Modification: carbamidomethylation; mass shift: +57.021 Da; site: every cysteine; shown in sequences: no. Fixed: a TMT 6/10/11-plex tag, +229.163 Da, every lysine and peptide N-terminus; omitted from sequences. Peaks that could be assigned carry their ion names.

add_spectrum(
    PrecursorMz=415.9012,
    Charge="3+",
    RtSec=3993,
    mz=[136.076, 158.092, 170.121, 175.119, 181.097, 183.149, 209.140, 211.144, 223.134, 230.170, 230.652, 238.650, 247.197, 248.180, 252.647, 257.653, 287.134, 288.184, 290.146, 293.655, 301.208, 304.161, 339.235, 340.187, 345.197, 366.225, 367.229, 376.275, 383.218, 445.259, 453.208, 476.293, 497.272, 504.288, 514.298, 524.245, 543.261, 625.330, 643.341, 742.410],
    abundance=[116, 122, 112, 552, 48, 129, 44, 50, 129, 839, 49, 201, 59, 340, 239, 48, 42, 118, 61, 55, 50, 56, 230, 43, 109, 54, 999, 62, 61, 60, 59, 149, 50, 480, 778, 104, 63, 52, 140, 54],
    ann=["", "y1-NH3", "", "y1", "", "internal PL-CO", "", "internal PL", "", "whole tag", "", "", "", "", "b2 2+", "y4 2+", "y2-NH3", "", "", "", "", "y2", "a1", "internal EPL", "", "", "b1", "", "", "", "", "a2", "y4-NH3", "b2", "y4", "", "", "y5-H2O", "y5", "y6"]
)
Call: HHVEPLER 99%
Modifications: only the fixed ones; Elemental formula: C52[13C]4H89N16[15N]O15; Monoisotopic mass: 1244.6829 Da; Precursor error: -0.9 ppm; Backbone bonds with an ion: 6 of 7; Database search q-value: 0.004; Protein: Serpin H1 (SERPINH1, P50454); Location: 273-280; Species: Homo sapiens; Order taken from the database: P5-L6

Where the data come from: The material is from Homo sapiens. Digest: trypsin. Measured on Q Exactive (HCD).